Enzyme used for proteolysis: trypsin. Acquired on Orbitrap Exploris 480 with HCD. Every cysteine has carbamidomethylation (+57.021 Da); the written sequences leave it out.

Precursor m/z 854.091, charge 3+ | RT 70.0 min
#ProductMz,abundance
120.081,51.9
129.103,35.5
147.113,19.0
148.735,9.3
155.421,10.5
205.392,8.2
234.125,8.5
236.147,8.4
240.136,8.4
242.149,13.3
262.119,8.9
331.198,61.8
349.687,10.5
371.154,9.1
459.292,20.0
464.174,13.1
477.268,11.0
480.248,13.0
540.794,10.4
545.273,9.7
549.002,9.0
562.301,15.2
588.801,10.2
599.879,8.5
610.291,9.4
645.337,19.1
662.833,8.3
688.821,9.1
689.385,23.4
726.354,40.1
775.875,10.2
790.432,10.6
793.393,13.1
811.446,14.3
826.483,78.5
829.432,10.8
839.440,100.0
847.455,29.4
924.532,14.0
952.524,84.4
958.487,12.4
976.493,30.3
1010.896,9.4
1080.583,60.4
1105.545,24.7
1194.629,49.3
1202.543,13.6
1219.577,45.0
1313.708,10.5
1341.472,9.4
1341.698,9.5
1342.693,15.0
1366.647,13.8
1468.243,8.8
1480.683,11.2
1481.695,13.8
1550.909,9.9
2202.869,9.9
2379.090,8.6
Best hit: SFTRAYLLQNFNEEGTTEKPSK [almost certain, 99%]
PTMs: none
Formula: C113H174N30O38
Share of listed intensity explained: 71%
Neutral mass: 2559.251 Da
Order taken from the database: S1-Y6, T17-E18, P20-S21
Labelled peaks: 147.113 [y1] | 331.198 [y3] | 459.292 [y4] | 689.385 [y6] | 790.432 [y7] | 847.455 [y8] | 976.493 [y9] | 1105.545 [y10] | 1219.577 [y11] | 610.291 [y11++] | 1366.647 [y12] | 1480.683 [y13] | 726.354 [b6] | 839.440 [b7] | 952.524 [b8] | 1080.583 [b9] | 540.794 [b9++] | 1194.629 [b10] | 1341.698 [b11] | 129.103 [y1-H2O] | 829.432 [y8-H2O] | 958.487 [y9-H2O] | 1202.543 [y11-NH3] | 662.833 [b11-NH3++] | 811.446 [a7] | 924.532 [a8] | 234.125 [int. NF-CO] | 242.149 [int. LQ] | 262.119 [int. NF] | 120.081 [imm(F)] | 1342.693 [b11 iso1] | 1481.695 [y13 iso1]